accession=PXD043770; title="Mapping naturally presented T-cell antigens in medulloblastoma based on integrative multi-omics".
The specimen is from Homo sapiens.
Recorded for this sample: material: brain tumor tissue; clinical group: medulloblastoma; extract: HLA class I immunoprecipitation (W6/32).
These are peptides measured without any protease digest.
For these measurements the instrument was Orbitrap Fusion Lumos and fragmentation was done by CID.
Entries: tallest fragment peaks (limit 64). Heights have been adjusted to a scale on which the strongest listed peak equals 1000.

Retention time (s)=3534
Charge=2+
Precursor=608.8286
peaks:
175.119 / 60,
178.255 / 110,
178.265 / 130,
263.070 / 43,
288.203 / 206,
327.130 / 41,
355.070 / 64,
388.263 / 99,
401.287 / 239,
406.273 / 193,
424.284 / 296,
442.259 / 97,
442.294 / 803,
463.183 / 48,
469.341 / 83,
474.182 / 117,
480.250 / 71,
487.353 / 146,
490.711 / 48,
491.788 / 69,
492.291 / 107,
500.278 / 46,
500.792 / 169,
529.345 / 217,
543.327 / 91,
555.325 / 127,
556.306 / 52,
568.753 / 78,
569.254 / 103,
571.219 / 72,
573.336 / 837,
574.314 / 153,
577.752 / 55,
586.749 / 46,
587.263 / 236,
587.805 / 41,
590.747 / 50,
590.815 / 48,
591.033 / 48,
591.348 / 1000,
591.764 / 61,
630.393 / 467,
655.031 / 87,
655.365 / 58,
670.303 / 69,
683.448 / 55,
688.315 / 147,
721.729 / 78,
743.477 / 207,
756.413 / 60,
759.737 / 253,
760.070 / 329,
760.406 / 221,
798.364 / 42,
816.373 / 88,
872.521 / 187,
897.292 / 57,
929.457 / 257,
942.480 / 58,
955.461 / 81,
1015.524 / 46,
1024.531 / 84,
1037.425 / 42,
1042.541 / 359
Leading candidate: DTQELTQILR, 99%
Mods: none
Elemental formula: C51H89N15O19
Calculated mass: 1215.6459 Da
Error: -2.7 ppm
Backbone bonds with an ion: 8 of 9
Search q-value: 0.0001
Protein match: Synaptosomal-associated protein 47 (SNAP47, Q5SQN1)
Position in protein: 410-419
Order not fixed by the main ion series: D1-T2
Ions assigned:
y1	175.119
y2	288.203
y3	401.287
y4	529.345
y5	630.393
y6	743.477
y7	872.521
y8++	500.792
b4	474.182
b5	587.263
b6	688.315
b7	816.373
b8	929.457
b9	1042.541
y8-H2O++	491.788
b3-H2O	327.130
b5-H2O	569.254
b6-H2O	670.303
b7-H2O	798.364
b9-H2O	1024.531